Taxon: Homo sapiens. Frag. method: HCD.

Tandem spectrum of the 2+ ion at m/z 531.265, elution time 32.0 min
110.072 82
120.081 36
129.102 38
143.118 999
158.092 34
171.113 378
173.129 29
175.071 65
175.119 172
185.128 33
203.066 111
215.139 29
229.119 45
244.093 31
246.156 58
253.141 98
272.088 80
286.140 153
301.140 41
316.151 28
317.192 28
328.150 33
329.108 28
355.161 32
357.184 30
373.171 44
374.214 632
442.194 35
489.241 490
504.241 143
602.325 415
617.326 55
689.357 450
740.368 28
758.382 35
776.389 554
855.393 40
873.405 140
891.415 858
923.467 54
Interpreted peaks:
m/z 175.12: y1
m/z 246.16: y2
m/z 317.19: y3
m/z 374.21: y4
m/z 489.24: y5
m/z 602.33: y6
m/z 689.36: y7
m/z 776.39: y8
m/z 891.42: y9
m/z 171.11: b2
m/z 286.14: b3
m/z 373.17: b4
m/z 158.09: y1-NH3
m/z 357.18: y4-NH3
m/z 758.38: y8-H2O
m/z 873.41: y9-H2O
m/z 355.16: b4-H2O
m/z 442.19: b5-H2O
m/z 143.12: a2
m/z 175.07: internal-SS
m/z 203.07: internal-DS
m/z 229.12: internal-LD
m/z 244.09: internal-DGA
m/z 316.15: internal-LDS
Sequence: GLDSSLDGAAR
Match confidence: high
Mods: none | Matched intensity: 87% | Bonds covered: 9 of 10 | Protein match: Transcription factor Sp6 (SP6, Q3SY56) | Protein's organism: Homo sapiens